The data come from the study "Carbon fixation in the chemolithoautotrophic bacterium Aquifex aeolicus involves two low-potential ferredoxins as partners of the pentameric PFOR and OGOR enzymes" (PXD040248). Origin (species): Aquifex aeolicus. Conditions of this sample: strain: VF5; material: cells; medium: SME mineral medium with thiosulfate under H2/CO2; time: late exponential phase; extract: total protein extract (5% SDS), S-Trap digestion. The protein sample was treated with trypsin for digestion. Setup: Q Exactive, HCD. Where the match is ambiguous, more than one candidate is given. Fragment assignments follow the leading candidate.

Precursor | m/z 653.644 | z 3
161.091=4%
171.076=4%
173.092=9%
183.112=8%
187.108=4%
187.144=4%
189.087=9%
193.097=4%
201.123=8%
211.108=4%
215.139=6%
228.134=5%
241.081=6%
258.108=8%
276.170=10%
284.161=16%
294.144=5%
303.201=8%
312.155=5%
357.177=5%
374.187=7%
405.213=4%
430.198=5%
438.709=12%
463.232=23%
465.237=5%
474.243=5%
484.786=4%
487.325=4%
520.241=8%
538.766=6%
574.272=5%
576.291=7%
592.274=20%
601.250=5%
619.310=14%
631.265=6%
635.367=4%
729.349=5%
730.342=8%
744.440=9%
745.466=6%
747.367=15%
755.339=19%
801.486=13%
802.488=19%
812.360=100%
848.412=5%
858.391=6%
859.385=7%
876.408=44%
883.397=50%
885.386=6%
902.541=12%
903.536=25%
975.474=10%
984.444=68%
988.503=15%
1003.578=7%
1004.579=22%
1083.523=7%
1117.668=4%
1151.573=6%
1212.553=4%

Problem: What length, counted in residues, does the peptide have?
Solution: 17 amino acid residues.

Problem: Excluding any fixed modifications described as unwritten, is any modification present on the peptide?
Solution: Yes, as follows: carbamidomethylation on C14.

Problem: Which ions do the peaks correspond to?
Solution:
303.201  y3 +GVK
463.232  y4 +C[Carbamidomethyl]
592.274  y5 +E
755.339  y6 +Y
812.360  y7 +G
883.397  y8 +A
984.444  y9 +T
1212.553  y11 +EV
276.170  b2 +FK
405.213  b3 +E
520.241  b4 +D
619.310  b5 +V
747.367  b6 +Q
374.187  b6^2+
876.408  b7 +E
438.709  b7^2+
975.474  b8 +V
538.766  b9^2+ +T
729.349  b6-18
730.342  b6-17
858.391  b7-18
859.385  b7-17
430.198  b7-17^2+
848.412  a7
173.092  internal TA
183.112  internal VT-18
201.123  internal VT
228.134  internal VQ
258.108  internal QE
357.177  internal VQE

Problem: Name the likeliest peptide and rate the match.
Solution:
  FKEDVQEVTAGYEC[Carbamidomethyl]GVK, probability 99%